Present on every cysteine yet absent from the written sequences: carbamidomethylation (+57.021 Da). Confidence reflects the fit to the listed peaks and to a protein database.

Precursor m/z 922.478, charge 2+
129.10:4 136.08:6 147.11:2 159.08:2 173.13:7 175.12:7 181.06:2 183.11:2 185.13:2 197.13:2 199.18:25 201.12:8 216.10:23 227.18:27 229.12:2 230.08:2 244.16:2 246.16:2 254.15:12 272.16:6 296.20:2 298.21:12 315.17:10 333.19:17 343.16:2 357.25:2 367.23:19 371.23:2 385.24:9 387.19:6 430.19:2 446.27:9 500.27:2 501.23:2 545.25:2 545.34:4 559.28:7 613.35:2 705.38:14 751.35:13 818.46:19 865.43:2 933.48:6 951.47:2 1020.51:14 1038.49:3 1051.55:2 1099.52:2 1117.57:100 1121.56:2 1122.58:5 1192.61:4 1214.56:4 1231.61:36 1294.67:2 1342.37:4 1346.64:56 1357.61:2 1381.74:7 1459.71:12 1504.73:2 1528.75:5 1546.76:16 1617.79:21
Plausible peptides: {"IIASIDNPSDICVISAR": "very high"}
Modified residues: only the fixed ones | Chemical formula: C78H134N22O27S | Explained intensity: 78% | Bond coverage: 15 of 16 | Protein: Small ribosomal subunit protein uS2 (RPS0, A0A8S8ZKC6) | Protein's organism: Sordaria macrospora
Matched peaks: 175.12 -> y1, 246.16 -> y2, 333.19 -> y3, 446.27 -> y4, 545.34 -> y5, 705.38 -> y6, 818.46 -> y7, 933.48 -> y8, 1020.51 -> y9, 1117.57 -> y10, 559.28 -> y10(2+), 1231.61 -> y11, 1346.64 -> y12, 1459.71 -> y13, 1546.76 -> y14, 1617.79 -> y15, 227.18 -> b2, 298.21 -> b3, 385.24 -> b4, 613.35 -> b6, 1528.75 -> y14-H2O, 367.23 -> b4-H2O, 199.18 -> a2, 357.25 -> a4, 159.08 -> internal-AS, 173.13 -> internal-SI-CO, 183.11 -> internal-SI-H2O, 185.13 -> internal-IA, 201.12 -> internal-SI, 229.12 -> internal-ID, 230.08 -> internal-DN, 343.16 -> internal-IDN, 387.19 -> internal-ASID, 430.19 -> internal-SIDN

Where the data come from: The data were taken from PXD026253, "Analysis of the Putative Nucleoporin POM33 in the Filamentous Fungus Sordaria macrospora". organism=Sordaria macrospora. The study asks which proteins interact with the putative nucleoporin POM33 in Sordaria macrospora, and whether it anchors the STRIPAK complex. TagRFP-T pulldowns from a POM33-TagRFP-T complemented deletion strain were compared with a free TagRFP-T control strain, with three biological replicates in two independent experiments, followed by label-free quantification. The sample: material: mycelium; medium: biomalt maize medium (BMM), liquid; time: 3 days growth; extract: anti-TagRFP-T pulldown, in-gel tryptic digest. Proteolysis was carried out with trypsin. The mass spectrometer was Q Exactive HF. The software merged each recognised isotope cluster into one peak at charge 1.